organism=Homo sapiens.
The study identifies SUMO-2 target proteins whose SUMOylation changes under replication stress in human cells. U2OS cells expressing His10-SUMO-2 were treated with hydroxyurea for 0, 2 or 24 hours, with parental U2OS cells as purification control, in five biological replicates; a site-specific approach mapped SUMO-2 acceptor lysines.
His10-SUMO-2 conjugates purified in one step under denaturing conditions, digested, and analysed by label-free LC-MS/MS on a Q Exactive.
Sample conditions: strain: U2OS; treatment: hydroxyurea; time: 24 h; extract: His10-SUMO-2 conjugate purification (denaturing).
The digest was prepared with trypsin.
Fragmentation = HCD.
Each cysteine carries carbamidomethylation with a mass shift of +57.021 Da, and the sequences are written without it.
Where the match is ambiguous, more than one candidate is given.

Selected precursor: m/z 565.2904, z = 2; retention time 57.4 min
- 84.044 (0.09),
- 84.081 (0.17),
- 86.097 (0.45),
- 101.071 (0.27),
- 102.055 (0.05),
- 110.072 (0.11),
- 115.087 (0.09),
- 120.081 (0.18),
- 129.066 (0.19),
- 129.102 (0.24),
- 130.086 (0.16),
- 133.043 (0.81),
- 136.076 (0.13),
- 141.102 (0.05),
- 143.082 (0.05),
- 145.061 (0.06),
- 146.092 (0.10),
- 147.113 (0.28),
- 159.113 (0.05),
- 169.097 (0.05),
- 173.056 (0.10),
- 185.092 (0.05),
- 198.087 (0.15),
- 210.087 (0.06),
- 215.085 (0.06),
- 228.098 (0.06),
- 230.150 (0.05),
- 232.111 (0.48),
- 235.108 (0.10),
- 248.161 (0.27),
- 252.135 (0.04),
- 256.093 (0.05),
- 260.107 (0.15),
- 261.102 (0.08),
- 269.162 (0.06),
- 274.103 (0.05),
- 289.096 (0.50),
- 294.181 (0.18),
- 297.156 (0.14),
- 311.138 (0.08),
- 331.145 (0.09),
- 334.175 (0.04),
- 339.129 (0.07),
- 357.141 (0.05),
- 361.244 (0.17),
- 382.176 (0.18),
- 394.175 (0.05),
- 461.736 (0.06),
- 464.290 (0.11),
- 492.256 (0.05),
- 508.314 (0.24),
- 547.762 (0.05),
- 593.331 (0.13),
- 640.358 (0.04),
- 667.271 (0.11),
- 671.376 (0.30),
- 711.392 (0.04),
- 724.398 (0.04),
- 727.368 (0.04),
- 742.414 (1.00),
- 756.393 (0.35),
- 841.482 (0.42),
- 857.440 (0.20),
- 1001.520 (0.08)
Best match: GACVAYFLTK
Certainty: 99%
Next best: nothing close
Modifications: only the fixed ones | Backbone bonds with an ion: 8 of 9 | Residues whose order the peaks leave open: G1-A2
Assignments:
- 84.044 (0.09) = ?,
- 84.081 (0.17) = Imm-K-NH3,
- 86.097 (0.45) = Imm-L/I,
- 101.071 (0.27) = a2,
- 102.055 (0.05) = ?,
- 110.072 (0.11) = ?,
- 115.087 (0.09) = ?,
- 120.081 (0.18) = Imm-F,
- 129.066 (0.19) = b2,
- 129.102 (0.24) = y1-H2O,
- 130.086 (0.16) = y1-NH3,
- 133.043 (0.81) = Imm-C(cam),
- 136.076 (0.13) = Imm-Y,
- 141.102 (0.05) = ?,
- 143.082 (0.05) = ?,
- 145.061 (0.06) = ?,
- 146.092 (0.10) = ?,
- 147.113 (0.28) = y1,
- 159.113 (0.05) = ?,
- 169.097 (0.05) = ?,
- 173.056 (0.10) = ?,
- 185.092 (0.05) = ?,
- 198.087 (0.15) = ?,
- 210.087 (0.06) = ?,
- 215.085 (0.06) = ?,
- 228.098 (0.06) = ?,
- 230.150 (0.05) = y2-H2O,
- 232.111 (0.48) = internal CV-CO,
- 235.108 (0.10) = internal AY,
- 248.161 (0.27) = y2,
- 252.135 (0.04) = ?,
- 256.093 (0.05) = ?,
- 260.107 (0.15) = internal CV,
- 261.102 (0.08) = a3,
- 269.162 (0.06) = ?,
- 274.103 (0.05) = ?,
- 289.096 (0.50) = b3,
- 294.181 (0.18) = ?,
- 297.156 (0.14) = ?,
- 311.138 (0.08) = internal YF,
- 331.145 (0.09) = internal ACV,
- 334.175 (0.04) = internal VAY,
- 339.129 (0.07) = ?,
- 357.141 (0.05) = ?,
- 361.244 (0.17) = y3,
- 382.176 (0.18) = internal AYF,
- 394.175 (0.05) = ?,
- 461.736 (0.06) = ?,
- 464.290 (0.11) = ?,
- 492.256 (0.05) = y8-H2O²⁺,
- 508.314 (0.24) = y4,
- 547.762 (0.05) = ?,
- 593.331 (0.13) = ?,
- 640.358 (0.04) = ?,
- 667.271 (0.11) = ?,
- 671.376 (0.30) = y5,
- 711.392 (0.04) = ?,
- 724.398 (0.04) = y6-H2O,
- 727.368 (0.04) = ?,
- 742.414 (1.00) = y6,
- 756.393 (0.35) = ?,
- 841.482 (0.42) = y7,
- 857.440 (0.20) = ?,
- 1001.520 (0.08) = y8